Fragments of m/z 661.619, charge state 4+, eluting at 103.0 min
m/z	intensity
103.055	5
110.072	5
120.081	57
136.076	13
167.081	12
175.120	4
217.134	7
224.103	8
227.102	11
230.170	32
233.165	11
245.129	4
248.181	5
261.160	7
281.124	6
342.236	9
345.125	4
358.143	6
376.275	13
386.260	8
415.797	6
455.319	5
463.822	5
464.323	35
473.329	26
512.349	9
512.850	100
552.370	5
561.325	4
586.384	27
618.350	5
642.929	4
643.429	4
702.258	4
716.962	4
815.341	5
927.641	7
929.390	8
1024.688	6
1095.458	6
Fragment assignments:
512.850 → y5++
120.081 → Imm-F
464.323 → y4++
230.170 → whole tag
586.384 → y6++
473.329 → y2
376.275 → y1
233.165 → int. FI-CO
227.102 → int. PE
342.236 → y5+++
929.390 → b9
261.160 → int. FI
217.134 → int. FP-CO
927.641 → y4
358.143 → int. PEM
1095.458 → b11-H2O
1024.688 → y5
415.797 → y3++
455.319 → y2-H2O
815.341 → b7
552.370 → int. PPK(tmt)
245.129 → int. FP
643.429 → y7++ M+1
702.258 → b6
345.125 → b3
642.929 → y7++
Peptide candidates:
1. C(cam)P(ox)APEMLGGPSVFIFPPK(tmt)PK(tmt) | low
2. C(cam)PAPEM(ox)LGGPSVFIFPPK(tmt)PK(tmt) | low
3. C(cam)PAP(ox)EMLGGPSVFIFPPK(tmt)PK(tmt) | very low
The doubt is over which residue is modified.
Precursor neutral mass: 2642.447 Da

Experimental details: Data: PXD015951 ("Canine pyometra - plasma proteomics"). The sample is from Canis lupus familiaris. The sample: material: blood plasma. The proteins had been digested by trypsin. Tandem mass spectra were obtained on Q Exactive Plus.